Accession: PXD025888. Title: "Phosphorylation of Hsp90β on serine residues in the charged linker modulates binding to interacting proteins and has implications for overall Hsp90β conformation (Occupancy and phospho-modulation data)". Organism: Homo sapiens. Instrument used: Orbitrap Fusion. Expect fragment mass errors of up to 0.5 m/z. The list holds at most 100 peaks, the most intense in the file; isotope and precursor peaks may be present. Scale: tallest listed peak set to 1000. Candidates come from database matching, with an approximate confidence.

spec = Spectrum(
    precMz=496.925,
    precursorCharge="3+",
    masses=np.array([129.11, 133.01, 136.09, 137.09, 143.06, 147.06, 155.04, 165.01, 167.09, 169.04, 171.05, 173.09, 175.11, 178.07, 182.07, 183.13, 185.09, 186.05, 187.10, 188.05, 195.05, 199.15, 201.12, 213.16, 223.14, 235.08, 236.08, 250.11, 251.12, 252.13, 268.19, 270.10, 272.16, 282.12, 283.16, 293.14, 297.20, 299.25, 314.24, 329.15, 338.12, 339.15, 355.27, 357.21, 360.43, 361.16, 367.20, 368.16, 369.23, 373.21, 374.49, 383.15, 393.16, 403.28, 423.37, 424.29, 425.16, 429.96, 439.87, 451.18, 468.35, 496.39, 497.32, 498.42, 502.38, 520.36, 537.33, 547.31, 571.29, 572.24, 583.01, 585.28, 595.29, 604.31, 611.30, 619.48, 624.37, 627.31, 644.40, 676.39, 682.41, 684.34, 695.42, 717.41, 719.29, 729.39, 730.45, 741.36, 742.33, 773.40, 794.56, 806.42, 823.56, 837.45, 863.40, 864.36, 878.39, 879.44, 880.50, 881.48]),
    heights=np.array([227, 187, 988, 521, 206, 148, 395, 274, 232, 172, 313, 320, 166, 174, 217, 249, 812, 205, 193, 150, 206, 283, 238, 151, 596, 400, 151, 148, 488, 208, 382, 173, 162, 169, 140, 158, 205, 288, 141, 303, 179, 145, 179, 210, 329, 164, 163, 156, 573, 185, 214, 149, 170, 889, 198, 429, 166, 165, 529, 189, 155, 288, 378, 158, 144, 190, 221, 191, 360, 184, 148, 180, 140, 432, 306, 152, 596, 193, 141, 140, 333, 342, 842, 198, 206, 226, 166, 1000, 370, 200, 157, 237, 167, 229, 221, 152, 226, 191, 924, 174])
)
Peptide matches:
* HLSLC(+57.02)HGLSDLAR(+10.01), 0.99
Mods: carbamidomethylation on C5 and a heavy SILAC label on R13 | Calculated mass: 1487.7543 Da | Cleavages seen: 9 of 12
Fragment ions:
- 167.09: y1-H2O
- 185.09: y1
- 223.14: a2
- 251.12: b2
- 338.12: b3
- 369.23: y3
- 403.28: b7²⁺
- 439.87: y8²⁺
- 571.29: y5
- 611.30: b5
- 676.39: y12²⁺
- 684.34: y6
- 741.36: y7
- 742.33: y7 M+1
- 878.39: y8